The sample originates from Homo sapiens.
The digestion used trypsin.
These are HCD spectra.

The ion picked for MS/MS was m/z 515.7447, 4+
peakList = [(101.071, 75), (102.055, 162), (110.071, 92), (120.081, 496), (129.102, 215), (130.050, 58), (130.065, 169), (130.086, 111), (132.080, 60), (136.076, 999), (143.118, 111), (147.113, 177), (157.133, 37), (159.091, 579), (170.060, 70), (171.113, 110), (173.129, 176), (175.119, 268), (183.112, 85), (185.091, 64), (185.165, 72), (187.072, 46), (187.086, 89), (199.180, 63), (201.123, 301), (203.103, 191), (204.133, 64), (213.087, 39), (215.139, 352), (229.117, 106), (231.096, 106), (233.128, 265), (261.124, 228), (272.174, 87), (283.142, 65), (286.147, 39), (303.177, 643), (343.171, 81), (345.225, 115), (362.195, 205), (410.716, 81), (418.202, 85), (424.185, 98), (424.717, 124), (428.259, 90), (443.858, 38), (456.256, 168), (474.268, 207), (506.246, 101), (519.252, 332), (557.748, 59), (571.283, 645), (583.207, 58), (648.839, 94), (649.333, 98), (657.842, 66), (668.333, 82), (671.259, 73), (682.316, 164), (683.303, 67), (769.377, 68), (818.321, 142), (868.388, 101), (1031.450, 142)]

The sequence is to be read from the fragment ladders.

Neutral precursor mass: 2058.950 Da, from m/z 515.7447 at charge 4+.

The y ladder begins at 19.018 (water plus a proton) and is read from the C-terminus:
y1 175.119: +156.101 = R
y2 303.177: +128.058 = Q
y3 418.202: +115.025 = D
y4 519.252: +101.050 = T
y5 682.316: +163.064 = Y
y6 868.388: +186.072 = W
y7 1031.450: +163.062 = Y
From the last y ion up to MH+: 1028.51 = residues left unassigned

Reading from the N-terminal end, the b series starts at a proton (1.007):
b2 286.147: +285.140 = tentatively E + R, or V + W, order unknown
b3 343.171: +57.024 = G
b4 456.256: +113.085 = L/I
b5 571.283: +115.027 = D
b6 668.333: +97.050 = P
b7 769.377: +101.044 = T

The complement of y 1031.450 lies 260.14 from b 769.377: tentatively F + L/I, or L/I + M(+15.99), order unknown

Reading, N- to C-terminus: (285.140 Da)GLDPT(260.14 Da)YWYTDQR (unresolved stretches are given as masses). Read L as L or I.

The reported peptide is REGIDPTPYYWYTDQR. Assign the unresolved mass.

RE accounts for the 285.140 gap (calc. 285.144).
PY accounts for the 260.14 gap (calc. 260.116).
Peptide mass: 2058.944 Da (calculated).

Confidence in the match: confident
Assignments:
m/z 175.12: y1
m/z 303.18: y2
m/z 418.20: y3
m/z 519.25: y4
m/z 682.32: y5
m/z 868.39: y6
m/z 1031.45: y7
m/z 286.15: b2
m/z 343.17: b3
m/z 456.26: b4
m/z 571.28: b5
m/z 668.33: b6
m/z 769.38: b7
m/z 424.72: b8-H2O++
m/z 506.25: b9-H2O++
m/z 428.26: a4
m/z 143.12: int GI-CO
m/z 171.11: int GI
m/z 185.09: int DP-CO
m/z 187.07: int EG
m/z 201.12: int ID-CO
m/z 213.09: int DP
m/z 229.12: int ID
m/z 233.13: int PY-CO
m/z 261.12: int PY
m/z 424.19: int PYY
m/z 101.07: imm Q
m/z 102.06: imm E
m/z 136.08: imm Y
m/z 159.09: imm W